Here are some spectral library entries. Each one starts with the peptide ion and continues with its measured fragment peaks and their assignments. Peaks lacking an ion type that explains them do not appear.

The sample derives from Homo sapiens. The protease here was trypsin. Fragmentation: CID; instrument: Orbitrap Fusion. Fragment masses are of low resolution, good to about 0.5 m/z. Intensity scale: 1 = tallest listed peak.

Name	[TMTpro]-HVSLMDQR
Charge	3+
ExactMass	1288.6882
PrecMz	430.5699
mz|norm. int.|Ion
271.2|0.07|b2++
303.2|0.47|y2
314.7|0.17|b3++
362.2|0.10|b4-H2O++
414.4|0.02|a1
418.4|0.07|y3
419.4|0.02|y3 isotope
442.3|0.20|b1
443.3|0.02|b1 isotope
494.5|1.00|b6++
541.4|0.02|b2
549.2|0.10|y4
550.3|0.03|y4 isotope
662.4|0.08|y5
663.4|0.03|y5 isotope
749.4|0.11|y6
750.4|0.05|y6 isotope
$$$$
P(correct): 99%

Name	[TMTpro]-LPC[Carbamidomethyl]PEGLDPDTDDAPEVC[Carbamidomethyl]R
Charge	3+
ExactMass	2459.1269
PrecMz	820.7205
mz|norm. int.|Ion
335.2|0.11|y2
418.3|0.26|b1
451.3|0.09|b5++
479.9|0.15|b6++
536.5|0.16|b7++
593.9|0.10|b8++
628.9|0.12|y11-H2O++
638.0|1.00|y11++
660.4|0.60|y5
661.3|0.19|y5 isotope
675.4|0.36|b3
676.4|0.10|b3 isotope
695.2|0.11|y12++
731.3|0.10|y6
750.6|0.11|b11++
780.5|0.15|y14++
865.6|0.06|b13++
893.7|0.10|y16++
900.8|0.25|b14++
901.6|0.33|b5
958.6|0.08|b6
1063.8|0.20|b17++
1071.6|0.24|b7
1072.6|0.11|b7 isotope
1186.6|0.49|b8
1187.7|0.25|b8 isotope
1274.5|0.28|y11
1275.6|0.18|y11 isotope
1389.6|0.09|y12
$$$$
P(correct): 99%

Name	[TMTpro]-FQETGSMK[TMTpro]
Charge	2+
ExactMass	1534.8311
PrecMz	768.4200
mz|norm. int.|Ion
451.3|0.31|y1
552.4|0.44|a2
709.4|0.12|b3
759.6|1.00|prec-H2O++
827.5|0.13|y5
956.7|0.12|y6
1067.5|0.20|b7-H2O or y7-NH3
1084.5|0.19|y7
$$$$
P(correct): 95%